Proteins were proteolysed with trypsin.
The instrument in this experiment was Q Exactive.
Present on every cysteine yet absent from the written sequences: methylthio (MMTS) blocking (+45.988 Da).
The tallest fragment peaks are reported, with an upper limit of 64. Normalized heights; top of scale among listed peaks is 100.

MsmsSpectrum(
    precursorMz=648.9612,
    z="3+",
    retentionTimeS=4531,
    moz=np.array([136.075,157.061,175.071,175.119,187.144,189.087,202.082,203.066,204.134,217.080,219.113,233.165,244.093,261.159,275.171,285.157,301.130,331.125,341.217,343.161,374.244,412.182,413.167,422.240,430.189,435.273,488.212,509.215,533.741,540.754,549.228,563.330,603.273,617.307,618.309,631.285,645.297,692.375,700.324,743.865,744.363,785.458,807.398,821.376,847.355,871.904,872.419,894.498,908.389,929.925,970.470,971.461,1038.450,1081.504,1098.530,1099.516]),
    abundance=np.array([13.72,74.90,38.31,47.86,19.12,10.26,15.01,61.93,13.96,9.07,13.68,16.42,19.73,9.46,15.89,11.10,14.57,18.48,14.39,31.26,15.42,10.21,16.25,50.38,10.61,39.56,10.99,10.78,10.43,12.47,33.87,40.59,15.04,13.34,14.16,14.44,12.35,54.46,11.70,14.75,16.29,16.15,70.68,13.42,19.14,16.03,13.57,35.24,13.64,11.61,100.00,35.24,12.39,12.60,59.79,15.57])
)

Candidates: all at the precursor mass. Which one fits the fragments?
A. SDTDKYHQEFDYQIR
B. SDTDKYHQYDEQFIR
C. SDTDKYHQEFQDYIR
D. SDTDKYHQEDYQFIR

Answer B: SDTDKYHQYDEQFIR. How many b and y ions match? 8 for A, 12 for B, 8 for C and 10 for D.

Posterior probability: 0.99
Peaks accounted for:
y7 970.47
y6 807.40
b2 203.07
y8 1098.53
y5 692.38
y1 175.12
y4 563.33
y3 435.27
a2 175.07
b7 847.36
int(FI-CO) 233.17
y13++ 871.90
int(YH) 301.13
imm Y 136.08
y12++ 821.38
y8-NH3 1081.50
y8-H2O++ 540.75
b8++ 488.21
int(DT-CO) 189.09
int(FI) 261.16
int(DT) 217.08